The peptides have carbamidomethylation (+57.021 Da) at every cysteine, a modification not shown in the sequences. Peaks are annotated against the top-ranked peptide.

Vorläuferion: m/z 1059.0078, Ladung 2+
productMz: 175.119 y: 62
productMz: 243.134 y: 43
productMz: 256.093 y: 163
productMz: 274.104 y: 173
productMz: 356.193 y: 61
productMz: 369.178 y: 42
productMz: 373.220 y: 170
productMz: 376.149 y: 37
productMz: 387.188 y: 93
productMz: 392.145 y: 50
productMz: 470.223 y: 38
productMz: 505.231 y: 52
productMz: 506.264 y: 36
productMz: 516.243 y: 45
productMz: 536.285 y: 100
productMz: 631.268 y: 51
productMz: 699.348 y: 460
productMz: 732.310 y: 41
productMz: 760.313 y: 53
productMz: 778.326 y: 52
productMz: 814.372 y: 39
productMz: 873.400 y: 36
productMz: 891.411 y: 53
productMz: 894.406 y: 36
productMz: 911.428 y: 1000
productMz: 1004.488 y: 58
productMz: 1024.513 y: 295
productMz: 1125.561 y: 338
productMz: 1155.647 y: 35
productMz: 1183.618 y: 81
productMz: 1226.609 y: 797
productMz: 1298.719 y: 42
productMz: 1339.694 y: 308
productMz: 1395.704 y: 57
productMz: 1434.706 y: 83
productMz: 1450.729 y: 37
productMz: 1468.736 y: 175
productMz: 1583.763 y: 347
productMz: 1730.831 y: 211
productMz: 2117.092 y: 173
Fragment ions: 175.119: y1+ +R; 373.220: y3+ +PT; 536.285: y4+ +Y; 699.348: y5+ +Y; 814.372: y6+ +D; 911.428: y7+ +P; 1024.513: y8+ +L; 1125.561: y9+ +T; 1226.609: y10+ +T; 1339.694: y11+ +I; 1468.736: y12+ +E; 1583.763: y13+ +D; 1730.831: y14+ +F; 274.104: b3+ +GSE; 387.188: b4+ +L; 778.326: b7+ +FDE; 891.411: b8+ +I; 356.193: y3-NH3+; 894.406: y7-NH3+; 1450.729: y12-H2O+; 256.093: b3-H2O+; 369.178: b4-H2O+; 516.243: b5-H2O+; 631.268: b6-H2O+; 760.313: b7-H2O+; 873.400: b8-H2O+; 243.134: internal EL; 376.149: internal PDY; 392.145: internal FDE; 505.231: internal ELFD
Peptide: GSELFDEITTLPDYYPTR - 99%
Elemental formula: C96H141N21O33 | Share of listed intensity explained: 89% | Bonds covered: 14 of 17 | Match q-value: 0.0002 | Protein: Histidine N-alpha-methyltransferase (egtD, A0ABY3YV46)

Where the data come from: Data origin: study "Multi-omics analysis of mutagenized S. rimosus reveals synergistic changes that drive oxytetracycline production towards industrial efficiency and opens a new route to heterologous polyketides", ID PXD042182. Sample origin: Streptomyces rimosus subsp. rimosus. Experimental condition: material: cells. The digestion used trypsin. Data acquired on Q Exactive HF. Charge deconvolution was applied to those fragments whose charge was readable.